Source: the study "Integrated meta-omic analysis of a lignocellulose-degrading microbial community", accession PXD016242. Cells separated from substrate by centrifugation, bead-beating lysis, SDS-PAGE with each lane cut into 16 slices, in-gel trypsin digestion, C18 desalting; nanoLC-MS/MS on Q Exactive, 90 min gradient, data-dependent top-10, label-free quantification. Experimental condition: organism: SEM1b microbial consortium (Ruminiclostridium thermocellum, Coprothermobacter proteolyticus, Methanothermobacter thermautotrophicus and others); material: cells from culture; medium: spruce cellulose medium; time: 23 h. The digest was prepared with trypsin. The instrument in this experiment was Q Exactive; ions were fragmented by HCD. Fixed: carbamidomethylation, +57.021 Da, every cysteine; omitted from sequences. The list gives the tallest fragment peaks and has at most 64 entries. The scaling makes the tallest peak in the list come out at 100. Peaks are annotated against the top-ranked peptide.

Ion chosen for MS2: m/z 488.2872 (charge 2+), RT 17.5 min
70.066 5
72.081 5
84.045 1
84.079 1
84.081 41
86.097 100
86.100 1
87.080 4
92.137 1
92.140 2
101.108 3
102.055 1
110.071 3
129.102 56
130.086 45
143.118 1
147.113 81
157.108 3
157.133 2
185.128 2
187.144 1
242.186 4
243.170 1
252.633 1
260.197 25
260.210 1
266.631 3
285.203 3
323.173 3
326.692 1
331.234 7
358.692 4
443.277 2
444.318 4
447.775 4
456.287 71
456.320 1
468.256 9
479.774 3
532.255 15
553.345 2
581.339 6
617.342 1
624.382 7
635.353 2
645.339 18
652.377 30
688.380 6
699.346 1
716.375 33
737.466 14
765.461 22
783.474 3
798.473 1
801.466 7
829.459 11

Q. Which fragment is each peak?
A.
- 72.081: imm(V)
- 84.045: imm(E-H2O)
- 84.081: imm(K-NH3)
- 86.097: imm(L/I)
- 101.108: imm(K)
- 102.055: imm(E)
- 129.102: y1-H2O
- 130.086: y1-NH3
- 147.113: y1
- 157.133: int. IA-CO
- 185.128: int. IA
- 242.186: y2-H2O
- 243.170: y2-NH3
- 260.197: y2
- 266.631: b4 2+
- 323.173: b5 2+
- 331.234: y3
- 358.692: b6 2+
- 444.318: y4
- 456.287: p-CH4SO 2+
- 468.256: b4-CH4SO
- 479.774: p-NH3 2+
- 532.255: b4
- 581.339: b5-CH4SO
- 617.342: a5
- 645.339: b5
- 652.377: b6-CH4SO
- 688.380: a6
- 699.346: b6-NH3
- 716.375: b6
- 765.461: b7-CH4SO
- 801.466: a7
- 829.459: b7

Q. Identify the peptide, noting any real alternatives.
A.
1. RM(ox)VEIALK (confidence 99%)

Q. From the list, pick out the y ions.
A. y1, y2, y3 and y4.

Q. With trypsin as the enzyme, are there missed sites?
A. 1 left uncut: after R1.